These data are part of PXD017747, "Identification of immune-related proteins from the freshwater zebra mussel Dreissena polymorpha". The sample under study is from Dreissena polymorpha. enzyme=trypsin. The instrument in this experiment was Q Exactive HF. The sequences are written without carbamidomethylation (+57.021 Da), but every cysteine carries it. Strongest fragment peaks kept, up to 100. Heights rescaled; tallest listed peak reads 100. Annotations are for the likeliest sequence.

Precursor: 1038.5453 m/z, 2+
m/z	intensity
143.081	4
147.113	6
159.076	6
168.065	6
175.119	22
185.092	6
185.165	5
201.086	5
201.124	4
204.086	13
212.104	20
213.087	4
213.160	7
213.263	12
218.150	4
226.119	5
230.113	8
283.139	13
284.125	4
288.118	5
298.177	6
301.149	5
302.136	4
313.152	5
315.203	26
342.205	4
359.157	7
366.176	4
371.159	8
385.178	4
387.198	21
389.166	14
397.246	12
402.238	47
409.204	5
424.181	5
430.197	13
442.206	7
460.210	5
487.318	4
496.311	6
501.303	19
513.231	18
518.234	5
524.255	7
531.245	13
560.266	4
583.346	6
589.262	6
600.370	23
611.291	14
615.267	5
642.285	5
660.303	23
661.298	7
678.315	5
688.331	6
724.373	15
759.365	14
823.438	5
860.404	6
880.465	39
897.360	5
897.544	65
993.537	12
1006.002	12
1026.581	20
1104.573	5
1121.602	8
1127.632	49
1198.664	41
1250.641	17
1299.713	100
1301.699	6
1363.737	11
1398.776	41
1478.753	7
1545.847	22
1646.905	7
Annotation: y(1) (147.113) | y(2) (218.150) | y(3) (315.203) | y(4) (402.238) | y(5) (501.303) | y(6) (600.370) | y(9) (897.544) | y(10) (1026.581) | y(11) (1127.632) | y(12) (1198.664) | y(13) (1299.713) | y(14) (1398.776) | y(15) (1545.847) | y(16) (1646.905) | b(2) (143.081) | b(3) (230.113) | b(4) (301.149) | b(5) (430.197) | b(6) (531.245) | b(7) (678.315) | y(2)-17 (201.124) | y(3)-17 (298.177) | y(6)-17 (583.346) | b(3)-18 (212.104) | b(4)-18 (283.139) | b(6)-18 (513.231) | b(7)-18 (660.303) | b(8)-18 (759.365) | b(9)-18 (860.404) | AS internal (159.076) | SP internal (185.092) | AE internal (201.086) | AET-18 internal (284.125) | SAE internal (288.118) | AET internal (302.136) | ASAE internal (359.157) | SAET internal (389.166) | PTVV internal (397.246) | PTVVV internal (496.311)
First choice: AASAETFVTATEPTVVVSPAK
ID confidence: very high, 99%
Runners-up: none found
Formula: C92H150N22O32; Share of listed intensity explained: 67%; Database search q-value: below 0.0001; Taxon: Dreissena polymorpha; Observed mass: 2075.076 Da; Order not shown by the fragments: P13-V15